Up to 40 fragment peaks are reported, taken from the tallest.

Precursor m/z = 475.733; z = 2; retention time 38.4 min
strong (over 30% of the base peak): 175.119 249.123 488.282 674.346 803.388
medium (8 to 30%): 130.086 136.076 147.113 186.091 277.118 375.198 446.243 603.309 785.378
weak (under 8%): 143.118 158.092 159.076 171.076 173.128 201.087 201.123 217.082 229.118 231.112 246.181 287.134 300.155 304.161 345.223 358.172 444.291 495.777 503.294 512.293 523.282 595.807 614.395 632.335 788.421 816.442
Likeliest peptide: FEADLAER (99%)
Modified residues: none
Calculated mass: 949.4505 Da
Share of listed intensity explained: 74%
Bonds covered: 7 of 7
Order not shown by the fragments: none
Fragment ions:
y1: 175.119
y2: 304.161
y3: 375.198
y4: 488.282
y5: 603.309
y6: 674.346
y7: 803.388
b2: 277.118
y1-NH3: 158.092
y2-NH3: 287.134
y3-NH3: 358.172
y7-H2O: 785.378
a2: 249.123
int(EA): 201.087
int(DL-CO): 201.123
int(DL): 229.118
int(ADL): 300.155

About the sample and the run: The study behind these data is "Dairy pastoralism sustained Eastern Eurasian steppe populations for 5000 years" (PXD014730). Conditions of this sample: organism: Homo sapiens (ancient); material: dental calculus; extract: demineralized, SP3 protein extraction. The peptides result from digestion with trypsin. Mass spectrometer used: Q Exactive.